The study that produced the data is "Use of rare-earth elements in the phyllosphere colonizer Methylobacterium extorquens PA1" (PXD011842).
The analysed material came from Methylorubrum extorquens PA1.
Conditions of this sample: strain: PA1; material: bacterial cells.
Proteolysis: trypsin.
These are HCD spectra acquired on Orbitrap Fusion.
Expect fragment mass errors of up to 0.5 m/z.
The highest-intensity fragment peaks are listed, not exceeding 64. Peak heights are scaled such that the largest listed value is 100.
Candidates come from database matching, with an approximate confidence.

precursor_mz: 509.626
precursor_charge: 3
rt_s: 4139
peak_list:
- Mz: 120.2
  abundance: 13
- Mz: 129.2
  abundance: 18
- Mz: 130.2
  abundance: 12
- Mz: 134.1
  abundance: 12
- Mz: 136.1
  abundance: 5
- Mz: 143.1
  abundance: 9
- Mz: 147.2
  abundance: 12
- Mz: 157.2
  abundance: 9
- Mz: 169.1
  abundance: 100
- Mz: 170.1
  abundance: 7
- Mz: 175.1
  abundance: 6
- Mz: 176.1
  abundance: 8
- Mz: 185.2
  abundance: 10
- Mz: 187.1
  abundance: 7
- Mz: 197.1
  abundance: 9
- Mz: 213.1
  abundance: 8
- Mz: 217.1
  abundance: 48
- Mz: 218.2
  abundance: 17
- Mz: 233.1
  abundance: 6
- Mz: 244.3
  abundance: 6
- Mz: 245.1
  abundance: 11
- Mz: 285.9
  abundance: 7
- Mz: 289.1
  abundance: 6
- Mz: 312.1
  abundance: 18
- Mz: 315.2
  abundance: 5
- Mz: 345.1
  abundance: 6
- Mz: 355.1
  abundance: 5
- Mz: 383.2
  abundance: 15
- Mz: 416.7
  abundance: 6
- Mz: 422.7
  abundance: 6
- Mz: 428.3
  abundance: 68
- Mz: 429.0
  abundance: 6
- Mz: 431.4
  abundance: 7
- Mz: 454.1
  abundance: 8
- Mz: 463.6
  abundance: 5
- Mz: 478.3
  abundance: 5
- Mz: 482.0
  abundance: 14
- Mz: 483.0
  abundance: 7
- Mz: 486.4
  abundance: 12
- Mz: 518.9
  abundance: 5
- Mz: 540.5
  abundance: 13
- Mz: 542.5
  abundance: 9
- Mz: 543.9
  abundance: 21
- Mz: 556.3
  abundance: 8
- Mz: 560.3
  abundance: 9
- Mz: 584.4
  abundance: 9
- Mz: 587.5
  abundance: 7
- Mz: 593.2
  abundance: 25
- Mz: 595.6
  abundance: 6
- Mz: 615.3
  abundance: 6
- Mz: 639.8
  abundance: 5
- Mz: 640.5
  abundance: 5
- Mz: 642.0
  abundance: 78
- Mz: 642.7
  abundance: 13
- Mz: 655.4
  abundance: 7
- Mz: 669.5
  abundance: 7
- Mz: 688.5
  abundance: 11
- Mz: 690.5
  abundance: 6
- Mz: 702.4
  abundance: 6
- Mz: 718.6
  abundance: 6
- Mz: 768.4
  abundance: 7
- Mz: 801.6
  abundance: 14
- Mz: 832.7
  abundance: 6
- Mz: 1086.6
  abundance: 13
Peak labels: 147.2 is y1 +K; 218.2 is y2 +A; 431.4 is y5 +AAA; 560.3 is y6 +E; 688.5 is y7 +K; 801.6 is y8 +L; 486.4 is y10^2+ +AV; 1086.6 is y11 +D; 543.9 is y11^2+; 593.2 is y12^2+ +V; 642.0 is y13^2+ +P; 428.3 is y13^3+; 245.1 is b2 +LM; 556.3 is b5 +PVD; 655.4 is b13^2+; 129.2 is y1-H2O; 217.1 is a2; 584.4 is b11^2+ or y12-H2O^2+
Sequence: LMPVDAVLKEAAAAK [0.99]
Modified residues: none
Bonds covered: 10 of 14
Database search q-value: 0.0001
Source protein: Biotin synthase (bioB, A9W8M8)
Organism: Methylorubrum extorquens
Order taken from the database: L1-M2, A6-V7